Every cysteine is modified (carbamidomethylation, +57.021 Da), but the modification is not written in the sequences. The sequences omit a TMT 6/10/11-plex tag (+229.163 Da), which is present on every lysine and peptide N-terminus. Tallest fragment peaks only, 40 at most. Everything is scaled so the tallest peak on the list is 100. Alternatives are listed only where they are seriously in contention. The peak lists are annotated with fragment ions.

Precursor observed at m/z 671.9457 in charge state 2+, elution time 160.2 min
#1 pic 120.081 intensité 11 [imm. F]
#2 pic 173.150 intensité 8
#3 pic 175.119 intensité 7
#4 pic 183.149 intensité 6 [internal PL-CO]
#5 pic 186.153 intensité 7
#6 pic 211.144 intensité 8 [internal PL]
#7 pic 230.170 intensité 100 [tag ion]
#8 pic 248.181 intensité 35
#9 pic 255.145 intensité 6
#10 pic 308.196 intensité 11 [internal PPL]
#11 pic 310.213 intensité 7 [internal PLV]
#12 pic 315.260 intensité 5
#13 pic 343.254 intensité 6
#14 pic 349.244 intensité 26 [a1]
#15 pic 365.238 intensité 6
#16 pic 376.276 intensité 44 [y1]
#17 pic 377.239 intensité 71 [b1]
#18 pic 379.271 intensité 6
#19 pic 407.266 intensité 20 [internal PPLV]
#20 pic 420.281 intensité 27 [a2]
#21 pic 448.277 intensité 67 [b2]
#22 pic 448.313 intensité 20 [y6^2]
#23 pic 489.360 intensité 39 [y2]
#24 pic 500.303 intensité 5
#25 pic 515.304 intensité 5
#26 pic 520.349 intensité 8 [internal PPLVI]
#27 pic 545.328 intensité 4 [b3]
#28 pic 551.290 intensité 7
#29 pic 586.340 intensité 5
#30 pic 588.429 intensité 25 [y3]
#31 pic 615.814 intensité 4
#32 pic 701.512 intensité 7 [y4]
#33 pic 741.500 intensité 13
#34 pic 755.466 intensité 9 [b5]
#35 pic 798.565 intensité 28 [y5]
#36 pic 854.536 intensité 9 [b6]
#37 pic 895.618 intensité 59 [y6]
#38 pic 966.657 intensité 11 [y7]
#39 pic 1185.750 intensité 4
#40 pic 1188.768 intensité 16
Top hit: FAPPLVIK
How sure: 99%
Modified residues: only the fixed ones
Calculated mass: 1341.8790 Da
Error: -1.6 ppm
Explained intensity: 81%
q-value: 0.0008
Species: Homo sapiens

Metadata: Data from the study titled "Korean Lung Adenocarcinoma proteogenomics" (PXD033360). Sampled organism(s): Homo sapiens. Recorded for this sample: material: lung tissue; clinical group: never-smoker lung adenocarcinoma without EGFR or ALK alteration; extract: tryptic peptides, high-pH reversed-phase fraction, global proteome; fraction: 7. Digest: trypsin. The instrument was Q Exactive, and the fragmentation method was HCD.